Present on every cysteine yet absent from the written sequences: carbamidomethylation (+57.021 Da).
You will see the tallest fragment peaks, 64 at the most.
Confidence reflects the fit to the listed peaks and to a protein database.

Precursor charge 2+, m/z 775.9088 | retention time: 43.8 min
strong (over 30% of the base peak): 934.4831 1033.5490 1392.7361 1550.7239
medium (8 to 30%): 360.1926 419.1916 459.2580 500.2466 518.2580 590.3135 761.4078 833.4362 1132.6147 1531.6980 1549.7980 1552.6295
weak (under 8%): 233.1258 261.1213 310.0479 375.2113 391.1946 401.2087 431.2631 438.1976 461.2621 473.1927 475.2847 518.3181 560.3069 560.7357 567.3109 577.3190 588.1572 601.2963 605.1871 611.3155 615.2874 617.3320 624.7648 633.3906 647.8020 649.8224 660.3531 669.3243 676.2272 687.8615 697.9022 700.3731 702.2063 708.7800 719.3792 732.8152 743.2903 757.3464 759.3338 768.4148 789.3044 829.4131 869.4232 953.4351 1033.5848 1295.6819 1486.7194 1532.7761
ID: SAPYVVTGSVDQTVK
Estimated probability: 0.99
Formula: C68H111N17O24; Precursor mass error: +2.7 ppm; Backbone bonds with an ion: 8 of 14; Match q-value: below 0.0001; Source protein: Lissencephaly-1 homolog (LOC113115018, A0A6P6QXK6); Residues the ladder does not order: S1-A2, G8-V10, Q12-K15
Fragment assignments:
233.1258: int. PY-28
261.1213: int. PY
360.1926: int. PYV
391.1946: a4
419.1916: b4
459.2580: int. PYVV
475.2847: y4
500.2466: b5-18
518.2580: b5
560.3069: int. PYVVT
590.3135: y5
617.3320: b6
687.8615: y13-18^2+
700.3731: b7-18
833.4362: y8
934.4831: y9
1033.5490: y10
1132.6147: y11
1295.6819: y12
1392.7361: y13

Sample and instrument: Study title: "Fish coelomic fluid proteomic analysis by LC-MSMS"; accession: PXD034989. Proteins were cut into peptides with trypsin. Measurements were performed with timsTOF Pro as the instrument.